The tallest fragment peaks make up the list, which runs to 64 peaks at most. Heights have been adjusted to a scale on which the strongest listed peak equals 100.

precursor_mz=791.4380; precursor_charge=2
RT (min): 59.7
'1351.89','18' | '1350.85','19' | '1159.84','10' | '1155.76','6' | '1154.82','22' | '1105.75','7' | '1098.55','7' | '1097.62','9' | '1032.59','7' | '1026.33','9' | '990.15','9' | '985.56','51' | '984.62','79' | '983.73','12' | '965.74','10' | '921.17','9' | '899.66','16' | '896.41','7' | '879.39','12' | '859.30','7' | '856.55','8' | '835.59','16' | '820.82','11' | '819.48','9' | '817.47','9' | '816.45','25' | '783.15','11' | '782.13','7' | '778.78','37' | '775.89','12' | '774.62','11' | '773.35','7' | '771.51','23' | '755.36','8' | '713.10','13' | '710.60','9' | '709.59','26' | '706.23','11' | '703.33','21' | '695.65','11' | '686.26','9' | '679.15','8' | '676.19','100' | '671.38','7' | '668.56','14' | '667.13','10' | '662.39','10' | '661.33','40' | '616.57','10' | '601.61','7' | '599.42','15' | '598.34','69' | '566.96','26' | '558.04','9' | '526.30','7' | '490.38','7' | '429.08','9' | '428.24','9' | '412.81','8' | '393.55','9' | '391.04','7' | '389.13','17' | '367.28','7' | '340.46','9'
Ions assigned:
703.33  y7
774.62  y8
984.62  y10
1097.62  y11
1154.82  y12
1350.85  y14
676.19  y14^2
428.24  b4
598.34  b6
879.39  b9
1032.59  b11-NH3
599.42  b6 13C
985.56  y10 13C
1098.55  y11 13C
1155.76  y12 13C
1351.89  y14 13C
Peptide: AC[Carbamidomethyl]PVGIPLAAVATVN[Deamidated]K
Estimated probability: 70%

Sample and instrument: The sample is from Cutibacterium granulosum DSM 20700. Protein digestion was performed with trypsin. Acquisition details: instrument Orbitrap Fusion Lumos, fragmentation CID. Fragments were measured at unit resolution, so match them within 0.5 m/z.